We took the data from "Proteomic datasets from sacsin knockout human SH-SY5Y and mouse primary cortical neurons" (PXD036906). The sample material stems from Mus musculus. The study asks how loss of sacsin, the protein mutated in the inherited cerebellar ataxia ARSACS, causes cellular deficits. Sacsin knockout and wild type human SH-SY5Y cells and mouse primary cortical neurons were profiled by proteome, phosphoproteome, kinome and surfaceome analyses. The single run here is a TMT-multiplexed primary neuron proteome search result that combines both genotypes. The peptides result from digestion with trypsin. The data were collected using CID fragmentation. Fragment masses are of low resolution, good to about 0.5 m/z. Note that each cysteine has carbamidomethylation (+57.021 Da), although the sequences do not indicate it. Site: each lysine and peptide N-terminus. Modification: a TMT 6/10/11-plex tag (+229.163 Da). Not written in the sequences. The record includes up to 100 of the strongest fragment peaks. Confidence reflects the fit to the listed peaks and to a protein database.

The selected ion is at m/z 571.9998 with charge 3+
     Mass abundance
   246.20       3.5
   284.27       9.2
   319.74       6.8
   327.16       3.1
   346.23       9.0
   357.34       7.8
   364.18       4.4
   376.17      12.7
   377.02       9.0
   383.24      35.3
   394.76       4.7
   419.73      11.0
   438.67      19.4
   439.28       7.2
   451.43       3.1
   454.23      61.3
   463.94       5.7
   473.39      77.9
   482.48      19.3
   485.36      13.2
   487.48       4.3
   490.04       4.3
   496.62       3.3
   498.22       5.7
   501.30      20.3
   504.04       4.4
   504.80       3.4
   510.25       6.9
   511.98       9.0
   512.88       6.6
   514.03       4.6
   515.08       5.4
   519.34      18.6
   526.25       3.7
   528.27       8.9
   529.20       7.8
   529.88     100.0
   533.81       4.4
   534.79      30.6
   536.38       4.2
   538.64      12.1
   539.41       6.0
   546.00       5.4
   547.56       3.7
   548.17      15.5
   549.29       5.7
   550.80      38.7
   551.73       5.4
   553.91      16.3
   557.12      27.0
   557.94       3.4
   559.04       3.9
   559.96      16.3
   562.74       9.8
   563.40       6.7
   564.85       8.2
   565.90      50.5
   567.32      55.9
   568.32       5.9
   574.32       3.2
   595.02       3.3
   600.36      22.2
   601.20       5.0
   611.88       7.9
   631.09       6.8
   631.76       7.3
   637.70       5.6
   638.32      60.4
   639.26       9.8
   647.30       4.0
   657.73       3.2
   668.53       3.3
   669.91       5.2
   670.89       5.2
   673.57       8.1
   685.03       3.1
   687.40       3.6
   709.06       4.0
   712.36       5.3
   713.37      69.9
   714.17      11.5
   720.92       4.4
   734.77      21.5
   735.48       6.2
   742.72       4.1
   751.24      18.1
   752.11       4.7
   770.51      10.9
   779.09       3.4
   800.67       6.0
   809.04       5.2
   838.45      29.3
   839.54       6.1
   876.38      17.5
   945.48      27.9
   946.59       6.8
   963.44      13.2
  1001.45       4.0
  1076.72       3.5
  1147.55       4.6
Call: GAEILYSLALAHAR
Estimated confidence: secure, 99%
Other candidates: none found
Elemental formula: C75[13C]4H129N20[15N]O21 | Monoisotopic mass: 1712.9776 Da | Precursor error: -0.0 ppm | Cleavages seen: 10 of 13 | Neutral mass: 1712.978 Da
Ion assignments:
246.20 y2
284.27 y5 2+
376.17 y7 2+
383.24 y3
419.73 y8 2+
438.67 b6 2+
454.23 y4
473.39 b7-H2O 2+
482.48 b7 2+
501.30 y9 2+
529.88 b8-H2O 2+
538.64 b8 2+
565.90 parent-H2O 3+
567.32 y5
568.32 y5 13C
574.32 b9 2+
600.36 b4
601.20 b4 13C
638.32 y6
639.26 y6 13C
713.37 b5
714.17 b5 13C
734.77 b12 2+
770.51 b13 2+
838.45 y8
839.54 y8 13C
876.38 b6
945.48 b7-H2O
946.59 b7-H2O 13C
963.44 b7
1001.45 y9
1076.72 b8
1147.55 b9